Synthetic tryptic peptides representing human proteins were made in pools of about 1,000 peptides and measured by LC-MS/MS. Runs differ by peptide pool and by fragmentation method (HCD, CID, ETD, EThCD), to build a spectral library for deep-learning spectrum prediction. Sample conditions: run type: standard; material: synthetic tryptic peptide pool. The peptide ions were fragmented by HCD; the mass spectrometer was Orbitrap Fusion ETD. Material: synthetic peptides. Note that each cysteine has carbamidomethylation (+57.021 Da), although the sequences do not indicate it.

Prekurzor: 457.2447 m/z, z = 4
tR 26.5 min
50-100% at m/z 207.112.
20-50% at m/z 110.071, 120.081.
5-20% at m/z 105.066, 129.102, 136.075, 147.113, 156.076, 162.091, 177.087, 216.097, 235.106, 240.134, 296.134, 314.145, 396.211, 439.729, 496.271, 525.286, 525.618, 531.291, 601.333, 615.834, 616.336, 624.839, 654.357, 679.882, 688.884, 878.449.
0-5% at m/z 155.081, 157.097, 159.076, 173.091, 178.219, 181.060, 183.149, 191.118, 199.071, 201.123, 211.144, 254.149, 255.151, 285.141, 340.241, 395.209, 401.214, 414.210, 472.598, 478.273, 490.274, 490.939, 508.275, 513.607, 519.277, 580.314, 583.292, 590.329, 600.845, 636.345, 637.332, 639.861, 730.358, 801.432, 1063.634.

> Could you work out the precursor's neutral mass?
From (m/z − 1.00728) × 4 we get 1824.950 Da.

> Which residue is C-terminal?
Glycine (G)

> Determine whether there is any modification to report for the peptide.
Negative.

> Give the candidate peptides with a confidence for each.
SFSQKGSLISHQLVHTG (99%)

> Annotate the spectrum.
207.11 -> y4²⁺, 110.07 -> immonium H, 120.08 -> immonium F, 531.29 -> y15³⁺, 624.84 -> y12²⁺, 177.09 -> y2, 688.88 -> y13²⁺, 216.10 -> SQ internal, 314.15 -> y3, 235.11 -> b2, 496.27 -> y9²⁺, 296.13 -> y3-H2O, 616.34 -> y12-H2O²⁺+i, 679.88 -> y13-H2O²⁺, 439.73 -> y8²⁺, 615.83 -> y12-H2O²⁺, 396.21 -> y7²⁺, 878.45 -> y8, 654.36 -> y6, 636.35 -> y6-H2O, 637.33 -> y6-NH3, 201.12 -> SL internal, 478.27 -> HQLV internal, 395.21 -> y4-H2O, 580.31 -> y16³⁺, 159.08 -> y2-H2O, 401.21 -> SQKG internal